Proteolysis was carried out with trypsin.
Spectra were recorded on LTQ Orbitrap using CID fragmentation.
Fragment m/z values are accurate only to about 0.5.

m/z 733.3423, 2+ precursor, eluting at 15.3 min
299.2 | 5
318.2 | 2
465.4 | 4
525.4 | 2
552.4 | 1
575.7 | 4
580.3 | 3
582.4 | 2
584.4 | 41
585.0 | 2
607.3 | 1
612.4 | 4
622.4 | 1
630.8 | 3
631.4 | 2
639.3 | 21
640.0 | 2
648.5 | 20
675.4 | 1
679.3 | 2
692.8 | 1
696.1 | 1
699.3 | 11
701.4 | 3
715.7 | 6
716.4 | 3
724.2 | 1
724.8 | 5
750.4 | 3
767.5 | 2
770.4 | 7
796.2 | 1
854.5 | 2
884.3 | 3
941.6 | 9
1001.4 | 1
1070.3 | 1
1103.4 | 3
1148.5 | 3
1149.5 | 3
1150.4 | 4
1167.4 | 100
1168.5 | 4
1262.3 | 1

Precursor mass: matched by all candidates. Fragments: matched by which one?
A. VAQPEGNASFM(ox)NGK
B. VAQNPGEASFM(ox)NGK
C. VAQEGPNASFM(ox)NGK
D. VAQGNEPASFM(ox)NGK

Select A (VAQPEGNASFM(ox)NGK). Per candidate, the matched b and y ions number 20 for A, 15 for B, 17 for C and 15 for D.

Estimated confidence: 99%
Ion assignments: 318.2 -> y3+, 465.4 -> y4+, 612.4 -> y5+, 699.3 -> y6+, 770.4 -> y7+, 884.3 -> y8+, 941.6 -> y9+, 1167.4 -> y11+, 584.4 -> y11++, 648.5 -> y12++, 299.2 -> b3+, 525.4 -> b5+, 767.5 -> b8+, 1148.5 -> b11+, 1149.5 -> y11-H2O+, 1150.4 -> y11-NH3+, 639.3 -> y12-H2O++, 750.4 -> b8-NH3+, 1168.5 -> y11+ isotope